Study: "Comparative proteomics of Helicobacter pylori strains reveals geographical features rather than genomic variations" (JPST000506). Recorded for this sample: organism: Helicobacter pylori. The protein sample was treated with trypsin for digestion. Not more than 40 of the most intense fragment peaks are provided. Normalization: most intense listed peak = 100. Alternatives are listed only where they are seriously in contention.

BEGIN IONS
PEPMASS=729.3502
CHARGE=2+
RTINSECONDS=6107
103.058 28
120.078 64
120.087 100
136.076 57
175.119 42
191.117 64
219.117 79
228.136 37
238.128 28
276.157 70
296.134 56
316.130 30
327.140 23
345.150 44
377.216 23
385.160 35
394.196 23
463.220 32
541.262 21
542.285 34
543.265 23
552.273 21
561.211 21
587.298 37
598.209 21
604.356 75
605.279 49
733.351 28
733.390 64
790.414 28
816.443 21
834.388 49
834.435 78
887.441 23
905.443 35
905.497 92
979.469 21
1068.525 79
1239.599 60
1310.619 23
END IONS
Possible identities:
* FAGNYATENLTTR: 99%
Mods: none
Theoretical neutral mass: 1456.6947 Da
Matched intensity: 38%
Cleavages seen: 7 of 12
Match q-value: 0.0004
Protein's organism: Helicobacter pylori
Measured neutral mass: 1456.686 Da
Interpreted peaks: y1 +R (175.119) | y3 +TT (377.216) | y6 +ENL (733.390) | y7 +T (834.435) | y9 +YA (1068.525) | y11 +GN (1239.599) | y12 +A (1310.619) | b2 +FA (219.117) | y8-H2O (887.441) | a2 (191.117) | immonium F (120.078) | immonium Y (136.076)